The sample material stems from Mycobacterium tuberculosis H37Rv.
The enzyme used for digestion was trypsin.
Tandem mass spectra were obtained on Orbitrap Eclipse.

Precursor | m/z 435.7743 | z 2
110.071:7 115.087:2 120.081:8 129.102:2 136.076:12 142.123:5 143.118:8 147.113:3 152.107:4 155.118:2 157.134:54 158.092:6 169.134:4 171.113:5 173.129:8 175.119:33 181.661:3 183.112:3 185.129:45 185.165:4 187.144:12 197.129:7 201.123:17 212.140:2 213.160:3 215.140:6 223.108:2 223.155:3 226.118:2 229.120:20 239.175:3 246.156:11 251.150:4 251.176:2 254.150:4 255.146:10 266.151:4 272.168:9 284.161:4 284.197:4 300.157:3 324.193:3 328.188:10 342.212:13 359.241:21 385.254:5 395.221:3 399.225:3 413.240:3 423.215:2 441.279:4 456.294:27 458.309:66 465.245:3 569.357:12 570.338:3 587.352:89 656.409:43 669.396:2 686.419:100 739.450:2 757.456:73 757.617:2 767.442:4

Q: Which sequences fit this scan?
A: LAVEVLAR
How sure: 99%

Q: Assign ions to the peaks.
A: y1 175.119; y2 246.156; y3 359.241; y4 458.309; y5 587.352; y6 686.419; y7 757.456; b2 185.129; b3 284.197; b4 413.240; y1-NH3 158.092; y3-NH3 342.212; y4-NH3 441.279; y6-NH3 669.396; y7-H2O 739.450; a2 157.134; internal AV-CO 143.118; internal AV 171.113; internal VL-CO 185.165; internal VE-CO 201.123; internal VL 213.160; internal VE 229.120; internal AVE 300.157; internal VEV 328.188; internal AVEV 399.225

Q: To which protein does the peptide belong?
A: Glucose-1-phosphate thymidylyltransferase (rmlA, P9WH13), residues 209 to 216.

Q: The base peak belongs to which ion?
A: That peak, m/z 686.419, is y6: the last 6 residues (VEVLAR), charge 1+.

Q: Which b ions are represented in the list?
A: b2, b3 and b4.